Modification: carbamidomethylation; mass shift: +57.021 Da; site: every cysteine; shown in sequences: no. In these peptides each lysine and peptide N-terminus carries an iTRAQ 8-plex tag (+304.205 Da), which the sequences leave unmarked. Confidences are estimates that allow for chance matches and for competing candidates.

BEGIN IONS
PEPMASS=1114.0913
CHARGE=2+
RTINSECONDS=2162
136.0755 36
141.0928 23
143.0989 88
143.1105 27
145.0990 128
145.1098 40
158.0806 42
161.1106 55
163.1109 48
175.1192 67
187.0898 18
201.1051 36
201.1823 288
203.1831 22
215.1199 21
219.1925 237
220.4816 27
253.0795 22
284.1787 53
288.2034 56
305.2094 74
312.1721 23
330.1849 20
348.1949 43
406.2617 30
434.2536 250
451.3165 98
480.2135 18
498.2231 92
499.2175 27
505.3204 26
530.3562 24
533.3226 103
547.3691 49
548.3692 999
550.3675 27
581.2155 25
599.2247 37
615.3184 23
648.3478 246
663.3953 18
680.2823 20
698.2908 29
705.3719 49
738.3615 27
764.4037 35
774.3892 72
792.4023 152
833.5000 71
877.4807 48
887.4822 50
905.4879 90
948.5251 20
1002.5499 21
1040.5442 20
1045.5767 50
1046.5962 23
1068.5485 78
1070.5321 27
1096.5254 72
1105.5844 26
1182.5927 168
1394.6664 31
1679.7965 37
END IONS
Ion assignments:
ion	m/z
imm. Y	136.0755
intact tag	305.2094
a1	406.2617
b1	434.2536
y1	451.3165
a2	505.3204
y2-H2O	530.3562
b2	533.3226
y2	548.3692
b3	648.3478
y3	663.3953
b4	705.3719
a5	764.4037
b5-H2O	774.3892
b5	792.4023
y5	833.5000
b6-H2O	887.4822
b6	905.4879
y6	948.5251
y7	1045.5767
b7	1068.5485
b8	1182.5927
b10	1394.6664
b13	1679.7965
Peptide call: EVDGSIYNPN(deam)GIDPK (confidence 99%)
PTMs: deamidation on N10
Chemical formula: C84[13C]14H155N23[15N]2O33
Calculated monoisotopic mass: 2226.1630 Da
Error: +2.3 ppm
Share of listed intensity explained: 58%
Bond coverage: 13 of 14
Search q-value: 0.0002
Precursor neutral mass: 2226.168 Da
Order not shown by the fragments: G11-I12

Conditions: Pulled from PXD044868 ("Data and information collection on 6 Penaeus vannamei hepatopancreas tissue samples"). Species of origin: Penaeus vannamei. Sample conditions: material: hepatopancreas; treatment: white spot syndrome virus infection; time: 12 h post infection. Peptides were produced with trypsin as the protease. The experiment used Q Exactive HF as its mass spectrometer.